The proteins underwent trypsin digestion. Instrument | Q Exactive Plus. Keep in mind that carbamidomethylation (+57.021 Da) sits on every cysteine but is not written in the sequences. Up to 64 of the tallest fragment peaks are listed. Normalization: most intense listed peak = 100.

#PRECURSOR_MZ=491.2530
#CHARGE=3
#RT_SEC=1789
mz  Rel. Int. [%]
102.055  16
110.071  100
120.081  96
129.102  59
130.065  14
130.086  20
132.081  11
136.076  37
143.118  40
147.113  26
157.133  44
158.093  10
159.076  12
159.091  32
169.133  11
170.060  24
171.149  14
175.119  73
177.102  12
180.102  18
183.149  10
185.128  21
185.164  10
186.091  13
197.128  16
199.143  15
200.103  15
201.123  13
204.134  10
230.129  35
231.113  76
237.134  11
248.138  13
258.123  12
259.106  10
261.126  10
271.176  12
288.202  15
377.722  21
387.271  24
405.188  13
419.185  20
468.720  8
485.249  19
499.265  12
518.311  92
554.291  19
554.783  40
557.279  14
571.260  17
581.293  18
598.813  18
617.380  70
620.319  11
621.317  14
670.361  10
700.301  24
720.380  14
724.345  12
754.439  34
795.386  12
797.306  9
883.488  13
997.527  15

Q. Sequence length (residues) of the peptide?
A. Number of residues: 12.

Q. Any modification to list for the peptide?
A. No, none.

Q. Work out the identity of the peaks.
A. 175.119 [y1 +R], 288.202 [y2 +I], 387.271 [y3 +V], 518.311 [y4 +M], 617.380 [y5 +V], 754.439 [y6 +H], 377.722 [y6^2], 883.488 [y7 +E], 997.527 [y8 +N], 499.265 [y8^2], 598.813 [y10^2 +AQ], 158.093 [y1-NH3], 271.176 [y2-NH3], 554.291 [y9-H2O^2], 554.783 [y9-NH3^2], 258.123 [b2-H2O], 259.106 [b2-NH3], 571.260 [b5-H2O], 700.301 [b6-H2O], 419.185 [b7-H2O^2], 468.720 [b8-H2O^2], 248.138 [a2], 485.249 [precursor-H2O^3], 200.103 [internal-AQ], 237.134 [internal-HV], 102.055 [immonium E], 110.071 [immonium H], 120.081 [immonium F]

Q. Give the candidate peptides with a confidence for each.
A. QFAQNEHVMVIR (very strong)

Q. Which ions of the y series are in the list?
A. y1, y2, y3, y4, y5, y6, y7, y8 and y10.

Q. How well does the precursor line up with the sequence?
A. The expected m/z is 491.2540, making the error -2.0 ppm.